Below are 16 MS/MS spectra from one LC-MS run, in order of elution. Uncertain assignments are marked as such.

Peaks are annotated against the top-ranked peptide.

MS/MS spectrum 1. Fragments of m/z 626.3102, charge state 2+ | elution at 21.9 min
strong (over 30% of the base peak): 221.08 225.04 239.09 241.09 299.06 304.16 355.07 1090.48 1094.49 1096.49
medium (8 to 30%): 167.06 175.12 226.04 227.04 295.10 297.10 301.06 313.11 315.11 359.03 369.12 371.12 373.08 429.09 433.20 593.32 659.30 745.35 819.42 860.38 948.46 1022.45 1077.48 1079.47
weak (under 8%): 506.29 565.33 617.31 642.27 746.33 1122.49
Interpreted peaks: 175.12 = y1, 304.16 = y2, 433.20 = y3, 659.30 = y5, 746.33 = y6, 860.38 = y7, 506.29 = b2, 593.32 = b3, 819.42 = b5, 948.46 = b6, 642.27 = y5-NH3, 565.33 = a3, 617.31 = parent-H2O^2
Best match: (tmtpro)-SNSPQ(deam)EER 0.98

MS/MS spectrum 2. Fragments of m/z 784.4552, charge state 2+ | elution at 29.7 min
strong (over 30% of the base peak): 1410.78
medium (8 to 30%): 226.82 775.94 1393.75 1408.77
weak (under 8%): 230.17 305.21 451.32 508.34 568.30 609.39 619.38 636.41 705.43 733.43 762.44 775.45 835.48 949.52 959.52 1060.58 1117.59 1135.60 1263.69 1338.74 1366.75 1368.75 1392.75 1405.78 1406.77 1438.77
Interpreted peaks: 451.32 = y1, 508.34 = y2, 609.39 = y3, 835.48 = y5, 949.52 = y6, 619.38 = b3, 733.43 = b4, 959.52 = b6, 1060.58 = b7, 1117.59 = b8, 705.43 = a4, 775.45 = parent-H2O^2, 775.94 = parent-NH3^2, 305.21 = cleaved tag
Best match: (tmtpro)-TGRNPQ(deam)TGK(tmtpro) 0.80; else something unlisted 0.20

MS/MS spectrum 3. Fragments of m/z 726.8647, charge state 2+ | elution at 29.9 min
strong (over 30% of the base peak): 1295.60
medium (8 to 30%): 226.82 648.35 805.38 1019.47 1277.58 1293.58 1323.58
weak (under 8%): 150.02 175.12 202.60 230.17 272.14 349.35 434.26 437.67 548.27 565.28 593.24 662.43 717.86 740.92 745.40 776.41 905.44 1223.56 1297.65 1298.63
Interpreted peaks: 175.12 = y1, 548.27 = y6, 805.38 = y8, 1019.47 = y10, 434.26 = b1, 648.35 = b3, 776.41 = b4, 905.44 = b5, 272.14 = y3-NH3, 717.86 = parent-H2O^2
Best match: (tmtpro)-EVDQQ(deam)ASTGGR 0.95; else (tmtpro)-EVDQ(deam)QASTGGR 0.05
Too few site-determining ions to place the modification firmly.

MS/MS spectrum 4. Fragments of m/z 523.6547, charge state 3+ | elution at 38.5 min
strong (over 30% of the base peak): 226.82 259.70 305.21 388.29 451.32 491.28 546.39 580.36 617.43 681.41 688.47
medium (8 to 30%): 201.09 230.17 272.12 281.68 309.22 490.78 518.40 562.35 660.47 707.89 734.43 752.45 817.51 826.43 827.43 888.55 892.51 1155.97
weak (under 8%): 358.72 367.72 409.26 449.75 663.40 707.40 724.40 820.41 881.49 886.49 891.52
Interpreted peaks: 451.32 = y1, 580.36 = y2, 681.41 = y3, 752.45 = y4, 881.49 = y5, 546.39 = b2, 617.43 = b3, 309.22 = b3^2, 688.47 = b4, 817.51 = b5, 409.26 = b5^2, 888.55 = b6, 562.35 = y2-H2O, 281.68 = y2-H2O^2, 663.40 = y3-H2O, 734.43 = y4-H2O, 367.72 = y4-H2O^2, 518.40 = a2, 660.47 = a4, 201.09 = internal AE, 272.12 = internal AAE, 305.21 = cleaved tag
Best match: K(tmtpro)LAAEATEK(tmtpro) 0.95

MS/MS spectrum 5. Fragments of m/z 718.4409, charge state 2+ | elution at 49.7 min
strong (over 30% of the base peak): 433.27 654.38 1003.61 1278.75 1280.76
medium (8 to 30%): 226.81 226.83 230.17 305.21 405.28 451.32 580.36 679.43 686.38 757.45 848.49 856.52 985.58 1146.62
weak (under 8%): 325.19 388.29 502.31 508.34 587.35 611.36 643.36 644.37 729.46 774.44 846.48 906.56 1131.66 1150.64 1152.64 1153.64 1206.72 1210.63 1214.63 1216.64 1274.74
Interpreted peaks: 451.32 = y1, 580.36 = y2, 679.43 = y3, 906.56 = y6, 1003.61 = y7, 502.31 = y7^2, 433.27 = b1, 587.35 = b3, 644.37 = b4, 757.45 = b5, 856.52 = b6, 405.28 = a1, 729.46 = a5, 325.19 = internal PGGI, 305.21 = cleaved tag
Best match: (tmtpro)-QPGGIVEK(tmtpro) 0.99

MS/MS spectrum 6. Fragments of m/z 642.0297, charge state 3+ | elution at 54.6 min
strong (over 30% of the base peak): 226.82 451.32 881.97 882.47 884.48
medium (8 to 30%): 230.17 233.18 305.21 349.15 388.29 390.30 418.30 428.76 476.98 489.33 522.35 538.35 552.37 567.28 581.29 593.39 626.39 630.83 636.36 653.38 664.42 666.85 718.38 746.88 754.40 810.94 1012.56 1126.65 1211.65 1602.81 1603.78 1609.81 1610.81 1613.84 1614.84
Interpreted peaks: 451.32 = y1, 522.35 = y2, 593.39 = y3, 664.42 = y4, 1211.65 = y9, 718.38 = y11^2, 418.30 = b1, 489.33 = b2, 626.39 = b3, 581.29 = b8^2, 630.83 = b9^2, 390.30 = a1, 636.36 = parent-NH3^3, 305.21 = cleaved tag
Best match: (tmtpro)-LAHSPEEAVAAAK(tmtpro), carrying a sodium ion in place of a proton (+21.982 Da) at an undetermined site 0.90

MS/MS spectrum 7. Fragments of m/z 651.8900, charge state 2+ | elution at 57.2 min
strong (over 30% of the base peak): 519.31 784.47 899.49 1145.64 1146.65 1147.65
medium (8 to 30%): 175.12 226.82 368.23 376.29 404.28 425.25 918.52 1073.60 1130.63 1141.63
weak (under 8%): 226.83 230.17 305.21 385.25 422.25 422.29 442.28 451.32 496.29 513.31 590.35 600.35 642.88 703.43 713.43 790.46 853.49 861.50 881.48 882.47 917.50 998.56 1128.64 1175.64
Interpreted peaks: 175.12 = y1, 385.25 = y3, 442.28 = y4, 513.31 = y5, 600.35 = y6, 713.43 = y7, 784.47 = y8, 899.49 = y9, 404.28 = b1, 519.31 = b2, 590.35 = b3, 703.43 = b4, 790.46 = b5, 861.50 = b6, 918.52 = b7, 368.23 = y3-NH3, 425.25 = y4-NH3, 496.29 = y5-NH3, 881.48 = y9-H2O, 882.47 = y9-NH3, 376.29 = a1, 642.88 = parent-H2O^2, 305.21 = cleaved tag
Best match: (tmtpro)-VN(deam)AISAGPIR 0.99

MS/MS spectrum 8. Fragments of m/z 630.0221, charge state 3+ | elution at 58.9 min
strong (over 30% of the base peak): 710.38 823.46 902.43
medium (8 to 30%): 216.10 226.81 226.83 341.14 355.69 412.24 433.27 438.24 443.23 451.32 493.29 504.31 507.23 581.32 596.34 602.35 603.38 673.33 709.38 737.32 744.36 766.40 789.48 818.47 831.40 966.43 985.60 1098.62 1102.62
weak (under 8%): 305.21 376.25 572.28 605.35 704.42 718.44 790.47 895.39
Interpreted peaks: 451.32 = y1, 605.35 = y3, 718.44 = y4, 789.48 = y5, 985.60 = y7, 581.32 = b2, 709.38 = b3, 766.40 = b4, 305.21 = cleaved tag
Best match: (tmtpro)-FEQGHPVALN(-nh3)GK(tmtpro) 0.70; else something unlisted 0.30

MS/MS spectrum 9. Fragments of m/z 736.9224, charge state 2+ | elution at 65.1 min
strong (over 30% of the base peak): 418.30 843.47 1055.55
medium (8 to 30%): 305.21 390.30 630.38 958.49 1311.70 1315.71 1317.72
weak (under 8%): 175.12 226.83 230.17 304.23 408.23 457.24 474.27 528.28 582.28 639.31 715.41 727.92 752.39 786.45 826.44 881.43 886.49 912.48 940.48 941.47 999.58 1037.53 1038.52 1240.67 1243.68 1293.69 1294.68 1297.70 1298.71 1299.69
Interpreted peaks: 175.12 = y1, 474.27 = y4, 715.41 = y7, 786.45 = y8, 843.47 = y9, 958.49 = y10, 1055.55 = y11, 528.28 = y11^2, 418.30 = b1, 630.38 = b3, 886.49 = b7, 999.58 = b8, 457.24 = y4-NH3, 826.44 = y9-NH3, 940.48 = y10-H2O, 941.47 = y10-NH3, 1037.53 = y11-H2O, 1038.52 = y11-NH3, 390.30 = a1, 727.92 = parent-H2O^2, 305.21 = cleaved tag
Best match: (tmtpro)-LPN(deam)GAGALGIER 0.99

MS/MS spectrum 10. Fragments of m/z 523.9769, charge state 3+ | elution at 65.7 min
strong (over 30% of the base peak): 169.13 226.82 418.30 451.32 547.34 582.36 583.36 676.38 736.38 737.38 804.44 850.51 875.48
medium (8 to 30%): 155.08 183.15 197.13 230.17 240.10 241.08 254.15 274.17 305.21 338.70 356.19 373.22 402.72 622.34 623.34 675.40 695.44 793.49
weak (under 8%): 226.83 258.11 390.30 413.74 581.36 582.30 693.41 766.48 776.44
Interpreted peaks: 451.32 = y1, 582.36 = y2, 695.44 = y3, 766.48 = y4, 418.30 = b1, 547.34 = b2, 676.38 = b3, 804.44 = b4, 875.48 = b5, 390.30 = a1, 776.44 = a4, 258.11 = internal Q(deam)Q, 305.21 = cleaved tag
Best match: (tmtpro)-LEQ(deam)QALMK(tmtpro) 0.95

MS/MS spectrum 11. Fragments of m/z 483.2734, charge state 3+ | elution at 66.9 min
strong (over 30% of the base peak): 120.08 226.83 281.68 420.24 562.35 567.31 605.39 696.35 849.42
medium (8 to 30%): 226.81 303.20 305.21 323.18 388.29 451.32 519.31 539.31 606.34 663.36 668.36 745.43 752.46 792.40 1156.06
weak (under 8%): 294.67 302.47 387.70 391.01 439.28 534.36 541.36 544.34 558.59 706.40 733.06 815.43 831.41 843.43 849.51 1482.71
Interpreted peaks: 451.32 = y1, 534.36 = y2, 605.39 = y3, 303.20 = y3^2, 752.46 = y4, 420.24 = b1, 567.31 = b2, 696.35 = b3, 843.43 = b4, 539.31 = a2, 668.36 = a3, 815.43 = a4, 120.08 = Imm-F, 305.21 = cleaved tag
Best match: (tmtpro)-DFEFAT(-h2o)K(tmtpro) 0.90

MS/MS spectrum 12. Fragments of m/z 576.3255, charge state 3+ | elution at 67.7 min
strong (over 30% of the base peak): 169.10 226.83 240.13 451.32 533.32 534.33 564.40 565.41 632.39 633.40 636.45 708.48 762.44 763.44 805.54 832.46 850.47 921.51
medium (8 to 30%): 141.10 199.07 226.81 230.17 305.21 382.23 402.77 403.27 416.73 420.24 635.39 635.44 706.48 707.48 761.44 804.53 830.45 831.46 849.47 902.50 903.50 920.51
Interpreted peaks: 451.32 = y1, 420.24 = b1, 533.32 = b2, 632.39 = b3, 761.44 = b4, 305.21 = cleaved tag, 534.33 = b2+i, 633.40 = b3+i, 762.44 = b4+i, 763.44 = b4+2i
Best match: (tmtpro)-DIVEAYFMK(tmtpro) selected as M+3 0.99

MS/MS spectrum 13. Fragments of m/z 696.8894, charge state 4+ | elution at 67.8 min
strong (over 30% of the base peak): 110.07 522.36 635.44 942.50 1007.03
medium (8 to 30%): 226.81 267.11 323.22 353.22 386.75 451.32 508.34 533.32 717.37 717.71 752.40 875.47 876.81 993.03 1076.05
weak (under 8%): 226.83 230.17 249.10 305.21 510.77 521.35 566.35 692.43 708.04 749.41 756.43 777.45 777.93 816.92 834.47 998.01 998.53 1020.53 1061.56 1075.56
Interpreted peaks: 451.32 = y1, 522.36 = y2, 635.44 = y3, 386.75 = y4^2, 749.41 = b11^2, 777.93 = b12^2, 834.47 = b13^2, 942.50 = b15^2, 1007.03 = b16^2, 1075.56 = b17^2, 717.37 = b17^3, 993.03 = y15-H2O^2, 998.01 = b16-H2O^2, 249.10 = internal EH-H2O, 267.11 = internal EH, 110.07 = Imm-H, 305.21 = cleaved tag, 717.71 = b17^3+i, 1076.05 = b17^2+i
Best match: (tmtpro)-Q(-nh3)VGIPSELRTEGLTDEHIAK(tmtpro) 0.35; else something unlisted 0.65

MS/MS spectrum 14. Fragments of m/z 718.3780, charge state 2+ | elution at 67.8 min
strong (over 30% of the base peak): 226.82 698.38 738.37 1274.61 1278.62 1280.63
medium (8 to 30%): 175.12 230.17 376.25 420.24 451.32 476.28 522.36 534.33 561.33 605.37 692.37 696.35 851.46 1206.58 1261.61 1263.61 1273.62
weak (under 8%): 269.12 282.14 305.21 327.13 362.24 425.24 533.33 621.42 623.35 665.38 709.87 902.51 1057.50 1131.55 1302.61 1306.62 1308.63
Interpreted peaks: 175.12 = y1, 698.38 = y6, 362.24 = b1, 476.28 = b2, 623.35 = b3, 738.37 = b4, 851.46 = b5, 269.12 = y2-NH3, 1057.50 = y9-NH3, 709.87 = parent-NH3^2, 282.14 = internal GLE(-h2o), 305.21 = cleaved tag
Best match: (tmtpro)-GNFDLEGLE(-h2o)R 0.80; else (tmtpro)-GNFDLE(-h2o)GLER 0.10
Too few site-determining ions to place the modification firmly.

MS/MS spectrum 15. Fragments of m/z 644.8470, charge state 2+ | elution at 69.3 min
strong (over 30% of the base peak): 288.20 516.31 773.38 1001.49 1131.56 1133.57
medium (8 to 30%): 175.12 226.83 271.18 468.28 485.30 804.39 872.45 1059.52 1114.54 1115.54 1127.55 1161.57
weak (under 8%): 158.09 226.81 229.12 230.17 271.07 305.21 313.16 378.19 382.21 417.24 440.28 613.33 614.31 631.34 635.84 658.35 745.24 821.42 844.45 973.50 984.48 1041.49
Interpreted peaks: 175.12 = y1, 288.20 = y2, 417.24 = y3, 516.31 = y4, 631.34 = y5, 821.42 = y6, 468.28 = b1, 658.35 = b2, 773.38 = b3, 872.45 = b4, 1001.49 = b5, 158.09 = y1-NH3, 271.18 = y2-NH3, 613.33 = y5-H2O, 614.31 = y5-NH3, 804.39 = y6-NH3, 440.28 = a1, 844.45 = a4, 973.50 = a5, 635.84 = parent-H2O^2, 229.12 = internal VE, 305.21 = cleaved tag
Best match: (tmtpro)-YW(kyn)DVELR 0.90

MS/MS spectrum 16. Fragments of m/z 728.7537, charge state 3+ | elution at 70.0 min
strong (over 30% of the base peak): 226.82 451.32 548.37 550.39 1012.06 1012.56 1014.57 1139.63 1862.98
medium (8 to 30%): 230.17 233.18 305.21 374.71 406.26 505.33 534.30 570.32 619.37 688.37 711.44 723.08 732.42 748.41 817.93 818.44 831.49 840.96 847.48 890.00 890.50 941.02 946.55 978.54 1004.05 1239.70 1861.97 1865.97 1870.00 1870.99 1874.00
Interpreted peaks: 451.32 = y1, 550.39 = y2, 1139.63 = y7, 570.32 = y7^2, 890.00 = y13^2, 406.26 = b1, 505.33 = b2, 619.37 = b3, 748.41 = b4, 847.48 = b5, 946.55 = b6, 723.08 = parent-NH3^3, 305.21 = cleaved tag, 890.50 = y13^2+i
Best match: (tmtpro)-TVNEVVVPINQDVK(tmtpro) and a sodium ion in place of a proton (+21.982 Da), position not fixed by the fragments 0.90

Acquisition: Digestion was done with trypsin. The data come from Orbitrap Fusion Lumos.